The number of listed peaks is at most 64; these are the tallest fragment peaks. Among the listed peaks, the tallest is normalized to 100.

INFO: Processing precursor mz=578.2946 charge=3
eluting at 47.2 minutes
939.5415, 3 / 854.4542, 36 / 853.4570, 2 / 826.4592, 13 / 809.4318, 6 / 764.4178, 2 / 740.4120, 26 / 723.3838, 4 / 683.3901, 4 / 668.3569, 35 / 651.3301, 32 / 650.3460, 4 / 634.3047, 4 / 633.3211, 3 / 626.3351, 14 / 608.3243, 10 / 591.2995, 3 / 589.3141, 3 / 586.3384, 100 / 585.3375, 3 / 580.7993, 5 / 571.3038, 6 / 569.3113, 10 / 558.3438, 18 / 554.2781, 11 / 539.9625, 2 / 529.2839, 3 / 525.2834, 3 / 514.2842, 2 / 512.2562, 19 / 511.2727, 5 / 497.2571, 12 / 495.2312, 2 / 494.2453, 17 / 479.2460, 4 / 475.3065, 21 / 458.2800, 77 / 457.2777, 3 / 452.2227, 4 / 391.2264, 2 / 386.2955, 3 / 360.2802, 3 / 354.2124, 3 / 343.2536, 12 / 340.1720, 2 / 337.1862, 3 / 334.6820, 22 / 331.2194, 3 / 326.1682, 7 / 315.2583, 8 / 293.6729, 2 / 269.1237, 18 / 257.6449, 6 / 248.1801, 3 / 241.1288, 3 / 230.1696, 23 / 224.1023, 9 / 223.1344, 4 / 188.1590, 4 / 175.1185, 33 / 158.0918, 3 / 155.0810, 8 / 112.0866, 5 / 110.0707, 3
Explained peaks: {"175.12": "y1 +R", "331.22": "y2 +R", "223.13": "y3(2+) +N", "343.25": "b1 +[TMT6plex]-L", "458.28": "b2 +D", "586.34": "b3 +Q", "683.39": "b4 +P", "740.41": "b5 +G", "854.45": "b6 +N", "158.09": "y1-NH3", "514.28": "y4-H3PO4", "257.64": "y4-H3PO4(2+)", "571.30": "y5-H3PO4", "668.36": "y6-H3PO4", "334.68": "y6-H3PO4(2+)", "391.23": "y7-H3PO4(2+)", "525.28": "y10-H3PO4(2+)", "589.31": "y11-H3PO4(2+)", "569.31": "b3-NH3", "723.38": "b5-NH3", "315.26": "a1", "558.34": "a3", "826.46": "a6", "155.08": "int(PG)", "269.12": "int(PGN)", "112.09": "immonium R-NH3", "230.17": "tag ion"}
Sequence: [TMT6plex]-LDQPGNLPGS[Phospho]NRR, probability 99%
PTMs: a TMT 6/10/11-plex tag on the N-terminus and phosphorylation on S10 | Theoretical neutral mass: 1731.8620 Da | Mass error: -0.0 ppm | Cleavages seen: 9 of 12 | Neutral mass: 1731.862 Da | Order not shown by the fragments: L7-S10

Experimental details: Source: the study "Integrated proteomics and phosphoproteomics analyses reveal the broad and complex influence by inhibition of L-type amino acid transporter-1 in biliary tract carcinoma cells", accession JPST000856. The sample was prepared from Homo sapiens. Sample details: strain: KKU-213; material: biliary tract cancer cells; extract: IMAC phosphopeptide enrichment. Proteolysis was carried out with trypsin. Mass spectrometer used: Q Exactive.